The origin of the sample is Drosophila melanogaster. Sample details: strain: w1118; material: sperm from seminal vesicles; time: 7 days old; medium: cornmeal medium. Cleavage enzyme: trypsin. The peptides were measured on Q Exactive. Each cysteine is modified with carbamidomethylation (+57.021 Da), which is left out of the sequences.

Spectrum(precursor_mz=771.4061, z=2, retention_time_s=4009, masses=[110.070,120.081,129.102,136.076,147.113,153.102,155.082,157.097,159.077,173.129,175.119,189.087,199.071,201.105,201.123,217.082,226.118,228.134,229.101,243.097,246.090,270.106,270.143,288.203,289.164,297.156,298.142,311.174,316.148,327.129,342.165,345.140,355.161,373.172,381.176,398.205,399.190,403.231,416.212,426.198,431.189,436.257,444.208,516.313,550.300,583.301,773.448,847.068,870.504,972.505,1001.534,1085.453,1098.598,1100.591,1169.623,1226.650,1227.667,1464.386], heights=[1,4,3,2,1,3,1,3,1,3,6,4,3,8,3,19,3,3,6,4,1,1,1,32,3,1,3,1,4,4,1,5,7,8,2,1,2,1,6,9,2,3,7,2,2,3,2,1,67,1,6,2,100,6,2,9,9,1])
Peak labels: 129.102 VG-CO internal, 155.082 PG internal, 157.097 VG internal, 159.077 GT internal, 173.129 TV-CO internal, 175.119 y1+, 189.087 a2+, 199.071 b2-H2O+, 201.105 PM-CO internal, 201.123 TV internal, 217.082 b2+, 226.118 GAP internal, 228.134 VGA internal, 229.101 PM internal, 288.203 y2+, 298.142 b3-H2O+, 316.148 b3+, 355.161 b4-H2O+, 373.172 b4+, 403.231 y3+, 416.212 a5+, 426.198 b5-H2O+, 444.208 b5+, 516.313 y4+, 773.448 y7+, 870.504 y8+, 1001.534 y9+, 1098.598 y10+, 1169.623 y11+, 1226.650 y12+
Ranking:
#1 SEVGAPMPGTVIDIR (prob. 99%)
Modified residues: none
Monoisotopic mass: 1540.7919 Da
Mass error: +3.7 ppm
Matched intensity: 82%
Measured neutral mass: 1540.798 Da
Order taken from the database: S1-E2, G9-V11